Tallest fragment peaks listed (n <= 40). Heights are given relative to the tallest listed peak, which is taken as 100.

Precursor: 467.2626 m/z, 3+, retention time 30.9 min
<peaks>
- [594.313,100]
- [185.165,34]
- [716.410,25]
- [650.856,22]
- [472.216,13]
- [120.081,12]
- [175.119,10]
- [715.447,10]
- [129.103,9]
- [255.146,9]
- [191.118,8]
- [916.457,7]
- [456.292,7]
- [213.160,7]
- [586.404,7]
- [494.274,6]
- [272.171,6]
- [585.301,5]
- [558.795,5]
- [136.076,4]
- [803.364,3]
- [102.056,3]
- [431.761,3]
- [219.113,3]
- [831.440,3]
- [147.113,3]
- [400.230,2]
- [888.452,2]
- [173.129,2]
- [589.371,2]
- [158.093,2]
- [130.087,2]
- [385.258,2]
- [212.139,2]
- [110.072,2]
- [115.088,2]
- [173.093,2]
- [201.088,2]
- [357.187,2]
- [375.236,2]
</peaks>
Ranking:
1) VIAERDPYALPR, confident
Formula: C63H102N18O18
Calculated mass: 1398.7619 Da
Error: +2.9 ppm
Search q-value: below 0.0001
Stretches of unproven order: P7-Y8
Marked peaks:
  102.056 imm. E
  136.076 imm. Y
  158.093 y1-NH3
  173.093 AE-CO internal
  175.119 y1
  185.165 a2
  201.088 AE internal
  213.160 b2
  255.146 y2-NH3
  272.171 y2
  357.187 AER internal
  385.258 y3
  456.292 y4
  472.216 AERD internal
  494.274 y8²⁺
  558.795 y9²⁺
  594.313 y10²⁺
  650.856 y11²⁺
  716.410 y6
  831.440 y7

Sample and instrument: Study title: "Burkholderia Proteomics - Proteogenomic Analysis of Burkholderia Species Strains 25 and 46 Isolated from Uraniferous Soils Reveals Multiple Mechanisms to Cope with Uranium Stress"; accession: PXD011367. Organism: Burkholderia sp. H5.7(2011). Experimental condition: strain: SRS-46; genome: SAMN08567954; material: cells; treatment: uranyl nitrate; dose: 1000 µM uranium; time: 1 day; medium: 4 M medium with 0.04% yeast extract. The enzyme used for digestion was trypsin. MS/MS acquired on Q Exactive.